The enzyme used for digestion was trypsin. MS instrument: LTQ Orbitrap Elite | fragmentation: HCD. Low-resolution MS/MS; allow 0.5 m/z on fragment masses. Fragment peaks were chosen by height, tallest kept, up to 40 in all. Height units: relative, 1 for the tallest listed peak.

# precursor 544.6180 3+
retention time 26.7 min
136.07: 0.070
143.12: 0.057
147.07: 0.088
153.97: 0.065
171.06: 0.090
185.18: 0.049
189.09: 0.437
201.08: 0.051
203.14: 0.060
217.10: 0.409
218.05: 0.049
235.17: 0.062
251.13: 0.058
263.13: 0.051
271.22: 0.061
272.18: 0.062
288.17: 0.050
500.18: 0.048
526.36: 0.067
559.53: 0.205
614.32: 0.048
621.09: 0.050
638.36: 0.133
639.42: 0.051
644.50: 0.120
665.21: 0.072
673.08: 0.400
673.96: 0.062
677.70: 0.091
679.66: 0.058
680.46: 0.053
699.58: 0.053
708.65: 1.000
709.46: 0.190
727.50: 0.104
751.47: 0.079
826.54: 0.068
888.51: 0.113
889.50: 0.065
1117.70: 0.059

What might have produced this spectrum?
1. SEAGGITQHIGAYTVK - 0.99

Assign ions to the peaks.
147.07 is y1 +K, 638.36 is y6, 751.47 is y7 +I, 888.51 is y8 +H, 1117.70 is y10 +TQ, 559.53 is y10^2, 644.50 is y12^2 +GI, 673.08 is y13^2 +G, 708.65 is y14^2 +A, 217.10 is b2 +SE, 288.17 is b3 +A, 526.36 is b11^2, 699.58 is y14-18^2, 189.09 is a2, 136.07 is Y immonium, 639.42 is y6 isotope, 889.50 is y8 isotope

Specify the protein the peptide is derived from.
Translation initiation factor IF-2 (infB, B8I6E7, Ruminiclostridium cellulolyticum), residues 693 to 708.

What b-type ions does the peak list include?
b2, b3 and b11.